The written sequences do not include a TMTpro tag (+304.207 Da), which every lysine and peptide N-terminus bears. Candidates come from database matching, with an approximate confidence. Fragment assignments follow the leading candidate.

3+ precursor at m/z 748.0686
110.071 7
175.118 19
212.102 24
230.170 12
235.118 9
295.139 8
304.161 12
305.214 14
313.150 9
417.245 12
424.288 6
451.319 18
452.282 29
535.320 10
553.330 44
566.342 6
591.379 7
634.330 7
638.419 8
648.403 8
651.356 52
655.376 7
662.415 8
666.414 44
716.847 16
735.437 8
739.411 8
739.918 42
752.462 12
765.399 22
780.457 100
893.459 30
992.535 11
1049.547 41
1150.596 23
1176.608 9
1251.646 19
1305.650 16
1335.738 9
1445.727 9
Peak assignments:
175.118  y1 +R
304.161  y2 +E
417.245  y3 +I
651.356  y5 +PH
765.399  y6 +N
893.459  y7 +Q
992.535  y8 +V
1049.547  y9 +G
1150.596  y10 +T
1251.646  y11 +T
452.282  b1 +F
553.330  b2 +T
666.414  b3 +L
780.457  b4 +N
634.330  y5-17
535.320  b2-18
648.403  b3-18
424.288  a1
638.419  a3
752.462  a4
212.102  NP internal
235.118  PH internal
295.139  PNT-18 internal
313.150  PNT internal
110.071  H immonium
305.214  tag ion
Proposed peptide: FTLNPNTTGVQNPHIER
Estimated confidence: confident, 99%
Formula: C92[13C]7H157N27[15N]2O30
Calculated monoisotopic mass: 2241.1827 Da
Matched intensity: 77%
Cleavages seen: 14 of 16
Protein's organism: Mus musculus
Precursor neutral mass: 2241.184 Da
Order not fixed by the main ion series: P5-N6, P13-H14

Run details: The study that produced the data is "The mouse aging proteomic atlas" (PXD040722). Sample species: Mus musculus. The sample: strain: C57BL/6J; genotype: wild type; mixed in run: ages 6, 15, 24 and 30 months. Protease used: trypsin. The instrument was Orbitrap Fusion Lumos.